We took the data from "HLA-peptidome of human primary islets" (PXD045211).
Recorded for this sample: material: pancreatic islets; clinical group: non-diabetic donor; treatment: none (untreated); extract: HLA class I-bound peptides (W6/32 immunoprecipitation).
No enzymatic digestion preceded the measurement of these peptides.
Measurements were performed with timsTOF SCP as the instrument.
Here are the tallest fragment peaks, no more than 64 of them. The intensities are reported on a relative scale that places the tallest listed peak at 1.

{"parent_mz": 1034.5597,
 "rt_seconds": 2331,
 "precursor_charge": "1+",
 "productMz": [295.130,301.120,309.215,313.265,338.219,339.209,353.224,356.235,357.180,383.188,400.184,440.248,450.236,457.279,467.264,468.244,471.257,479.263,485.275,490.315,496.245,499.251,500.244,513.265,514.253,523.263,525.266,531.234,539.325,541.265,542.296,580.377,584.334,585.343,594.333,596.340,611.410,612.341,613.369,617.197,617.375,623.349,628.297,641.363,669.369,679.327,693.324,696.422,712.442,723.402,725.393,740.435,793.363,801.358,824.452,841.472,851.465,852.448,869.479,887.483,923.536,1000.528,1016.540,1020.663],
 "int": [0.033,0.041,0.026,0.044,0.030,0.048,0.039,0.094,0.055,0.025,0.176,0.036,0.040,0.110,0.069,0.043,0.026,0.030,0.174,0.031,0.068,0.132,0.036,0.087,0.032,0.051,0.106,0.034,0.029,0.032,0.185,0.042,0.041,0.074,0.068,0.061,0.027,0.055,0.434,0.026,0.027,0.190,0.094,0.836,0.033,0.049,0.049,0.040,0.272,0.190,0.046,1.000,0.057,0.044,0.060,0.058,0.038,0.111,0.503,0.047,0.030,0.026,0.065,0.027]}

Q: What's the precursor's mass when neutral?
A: Using (m/z − 1.00728) × 1, the mass is 1033.552 Da.

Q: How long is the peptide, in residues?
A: Peptide length = 9 residues.

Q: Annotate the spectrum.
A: 295.130 (y2 +EF), 679.327 (y6), 356.235 (b3 +KLN), 485.275 (b4 +E), 542.296 (b5 +G), 641.363 (b6 +V), 740.435 (b7 +V), 869.479 (b8 +E), 467.264 (b4-H2O), 468.244 (b4-NH3), 525.266 (b5-NH3), 623.349 (b6-H2O), 723.402 (b7-NH3), 851.465 (b8-H2O), 852.448 (b8-NH3), 457.279 (a4), 613.369 (a6), 712.442 (a7), 841.472 (a8), 1016.540 (prec-H2O), 301.120 (int NEG), 357.180 (int LNE), 400.184 (int NEGV)

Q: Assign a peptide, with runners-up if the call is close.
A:
  KLNEGVVEF (99%)

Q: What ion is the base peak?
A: The peak at m/z 740.435 is the ion b7, which here means the first 7 residues (KLNEGVV), charge 1+.

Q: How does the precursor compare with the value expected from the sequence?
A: Calculation gives m/z 1034.5517, hence an error of +7.7 ppm.

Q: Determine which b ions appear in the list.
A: b3, b4, b5, b6, b7 and b8.

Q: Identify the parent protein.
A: Serine/arginine-rich splicing factor 5 (SRSF5, Q13243), residues 143 to 151.